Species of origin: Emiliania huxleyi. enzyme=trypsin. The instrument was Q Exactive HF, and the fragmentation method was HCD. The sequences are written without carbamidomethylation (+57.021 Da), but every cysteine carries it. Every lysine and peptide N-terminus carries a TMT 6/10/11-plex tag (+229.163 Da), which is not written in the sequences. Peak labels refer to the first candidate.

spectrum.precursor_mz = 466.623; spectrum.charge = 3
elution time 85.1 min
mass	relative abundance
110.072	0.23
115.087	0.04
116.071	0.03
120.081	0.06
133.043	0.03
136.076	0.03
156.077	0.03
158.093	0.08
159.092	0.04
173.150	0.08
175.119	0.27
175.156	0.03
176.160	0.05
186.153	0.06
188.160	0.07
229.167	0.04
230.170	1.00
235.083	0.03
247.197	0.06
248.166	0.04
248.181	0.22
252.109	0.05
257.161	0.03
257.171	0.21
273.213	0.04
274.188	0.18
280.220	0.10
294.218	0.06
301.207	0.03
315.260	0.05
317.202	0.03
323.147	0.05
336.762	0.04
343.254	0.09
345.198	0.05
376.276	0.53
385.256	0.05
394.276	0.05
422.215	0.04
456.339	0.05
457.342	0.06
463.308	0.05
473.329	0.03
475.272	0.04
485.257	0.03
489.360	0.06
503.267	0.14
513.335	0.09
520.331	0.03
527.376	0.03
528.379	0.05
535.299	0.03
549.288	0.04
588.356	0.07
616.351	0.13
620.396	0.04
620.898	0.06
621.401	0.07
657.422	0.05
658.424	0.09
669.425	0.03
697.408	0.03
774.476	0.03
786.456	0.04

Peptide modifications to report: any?
None to report.

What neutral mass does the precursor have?
1396.847 Da, calculated as (m/z − 1.00728) × 3.

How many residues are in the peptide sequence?
9 residues.

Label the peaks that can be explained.
376.28: y(1); 513.34: y(2); 257.17: y(2)^2+; 669.43: y(4); 345.20: b(1); 503.27: b(3); 616.35: b(4); 786.46: b(6); 485.26: b(3)-H2O; 317.20: a(1); 475.27: a(3); 588.36: a(4); 110.07: imm H; 230.17: intact tag

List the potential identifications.
DGTLLGVHK (99%)

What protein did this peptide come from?
FGGY carbohydrate kinase domain-containing protein (EMIHUDRAFT_60950, R1E3G6), residues 52 to 60.

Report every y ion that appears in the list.
y1, y2 and y4.

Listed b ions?
b1, b3, b4 and b6.